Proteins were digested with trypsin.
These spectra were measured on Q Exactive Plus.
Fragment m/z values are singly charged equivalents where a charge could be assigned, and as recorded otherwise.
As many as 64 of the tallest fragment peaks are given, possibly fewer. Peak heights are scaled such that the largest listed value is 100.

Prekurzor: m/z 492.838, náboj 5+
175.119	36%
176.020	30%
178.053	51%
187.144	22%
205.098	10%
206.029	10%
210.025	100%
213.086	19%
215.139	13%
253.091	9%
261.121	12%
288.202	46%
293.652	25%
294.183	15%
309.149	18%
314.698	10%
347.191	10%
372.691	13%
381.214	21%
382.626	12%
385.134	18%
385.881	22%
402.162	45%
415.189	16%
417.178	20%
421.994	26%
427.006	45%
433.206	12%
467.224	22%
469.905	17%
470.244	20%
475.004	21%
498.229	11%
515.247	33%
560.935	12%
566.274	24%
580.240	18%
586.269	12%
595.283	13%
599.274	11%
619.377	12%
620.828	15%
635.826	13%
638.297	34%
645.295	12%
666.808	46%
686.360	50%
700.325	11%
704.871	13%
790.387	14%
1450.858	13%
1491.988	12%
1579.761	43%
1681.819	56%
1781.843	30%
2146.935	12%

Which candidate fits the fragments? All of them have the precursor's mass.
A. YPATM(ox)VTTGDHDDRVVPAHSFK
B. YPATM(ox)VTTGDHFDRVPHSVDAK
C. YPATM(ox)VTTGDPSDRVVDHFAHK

YPATM(ox)VTTGDHDDRVVPAHSFK, option A. Matches among the b and y ions: 13 for A, 9 for B and 8 for C.

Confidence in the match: 99%
Ion assignments:
m/z 294.183: y2
m/z 381.214: y3
m/z 686.360: y6
m/z 385.881: y10^3
m/z 635.826: y11^2
m/z 469.905: y12^3
m/z 1579.761: y14
m/z 790.387: y14^2
m/z 560.935: y15^3
m/z 1781.843: y16
m/z 261.121: b2
m/z 433.206: b4
m/z 580.240: b5
m/z 415.189: b4-H2O
m/z 417.178: internal-PATM(ox)